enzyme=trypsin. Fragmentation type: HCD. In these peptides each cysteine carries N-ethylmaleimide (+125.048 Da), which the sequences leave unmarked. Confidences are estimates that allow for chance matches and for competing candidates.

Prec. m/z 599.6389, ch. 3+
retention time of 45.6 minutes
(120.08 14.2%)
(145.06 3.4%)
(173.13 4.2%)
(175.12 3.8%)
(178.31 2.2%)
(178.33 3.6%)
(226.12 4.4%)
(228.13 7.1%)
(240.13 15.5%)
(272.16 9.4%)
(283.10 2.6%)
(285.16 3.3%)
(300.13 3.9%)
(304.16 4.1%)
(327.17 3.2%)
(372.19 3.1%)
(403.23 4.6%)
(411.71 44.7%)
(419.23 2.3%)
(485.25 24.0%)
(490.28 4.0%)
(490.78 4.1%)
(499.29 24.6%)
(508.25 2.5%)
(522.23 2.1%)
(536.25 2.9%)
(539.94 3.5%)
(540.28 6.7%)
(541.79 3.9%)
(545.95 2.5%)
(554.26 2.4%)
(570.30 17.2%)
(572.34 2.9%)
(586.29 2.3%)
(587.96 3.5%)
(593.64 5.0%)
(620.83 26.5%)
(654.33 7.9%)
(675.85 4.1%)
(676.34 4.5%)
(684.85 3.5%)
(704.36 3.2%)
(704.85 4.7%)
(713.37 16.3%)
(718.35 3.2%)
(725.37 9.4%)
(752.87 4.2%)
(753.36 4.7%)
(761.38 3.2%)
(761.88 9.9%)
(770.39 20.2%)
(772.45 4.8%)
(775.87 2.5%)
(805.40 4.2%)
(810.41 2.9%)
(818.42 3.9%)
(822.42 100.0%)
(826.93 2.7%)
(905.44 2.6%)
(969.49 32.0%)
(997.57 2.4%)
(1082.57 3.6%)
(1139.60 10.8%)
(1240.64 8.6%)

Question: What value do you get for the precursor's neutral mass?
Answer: (m/z − 1.00728) × 3 = 1795.895 Da.

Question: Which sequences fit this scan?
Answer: GSLNGQTGLFPANHVER (prob. 0.99)

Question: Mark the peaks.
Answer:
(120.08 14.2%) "immonium F"
(145.06 3.4%) "b2"
(173.13 4.2%) "n/a"
(175.12 3.8%) "y1"
(178.31 2.2%) "n/a"
(178.33 3.6%) "n/a"
(226.12 4.4%) "n/a"
(228.13 7.1%) "internal LN"
(240.13 15.5%) "b3-H2O"
(272.16 9.4%) "internal TGL"
(283.10 2.6%) "n/a"
(285.16 3.3%) "internal LNG"
(300.13 3.9%) "internal NGQ"
(304.16 4.1%) "y2"
(327.17 3.2%) "n/a"
(372.19 3.1%) "b4"
(403.23 4.6%) "y3"
(411.71 44.7%) "y7^2"
(419.23 2.3%) "internal TGLF"
(485.25 24.0%) "y8^2"
(490.28 4.0%) "n/a"
(490.78 4.1%) "n/a"
(499.29 24.6%) "n/a"
(508.25 2.5%) "n/a"
(522.23 2.1%) "n/a"
(536.25 2.9%) "n/a"
(539.94 3.5%) "n/a"
(540.28 6.7%) "n/a"
(541.79 3.9%) "y9^2"
(545.95 2.5%) "n/a"
(554.26 2.4%) "n/a"
(570.30 17.2%) "y10^2"
(572.34 2.9%) "n/a"
(586.29 2.3%) "n/a"
(587.96 3.5%) "n/a"
(593.64 5.0%) "parent-H2O^3"
(620.83 26.5%) "y11^2"
(654.33 7.9%) "y5"
(675.85 4.1%) "y12-H2O^2"
(676.34 4.5%) "y12-NH3^2"
(684.85 3.5%) "y12^2"
(704.36 3.2%) "y13-H2O^2"
(704.85 4.7%) "y13-NH3^2"
(713.37 16.3%) "y13^2"
(718.35 3.2%) "n/a"
(725.37 9.4%) "y6"
(752.87 4.2%) "n/a"
(753.36 4.7%) "n/a"
(761.38 3.2%) "y14-H2O^2"
(761.88 9.9%) "y14-NH3^2"
(770.39 20.2%) "y14^2"
(772.45 4.8%) "n/a"
(775.87 2.5%) "n/a"
(805.40 4.2%) "y7-NH3"
(810.41 2.9%) "b9-H2O"
(818.42 3.9%) "y15-NH3^2"
(822.42 100.0%) "y7"
(826.93 2.7%) "y15^2"
(905.44 2.6%) "n/a"
(969.49 32.0%) "y8"
(997.57 2.4%) "n/a"
(1082.57 3.6%) "y9"
(1139.60 10.8%) "y10"
(1240.64 8.6%) "y11"

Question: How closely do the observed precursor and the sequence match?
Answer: Using the theoretical m/z of 599.6395, one obtains an error of -0.9 ppm.

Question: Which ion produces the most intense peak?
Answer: The ion y7 gives the peak at m/z 822.42; it corresponds to the last 7 residues (PANHVER), charge 1+.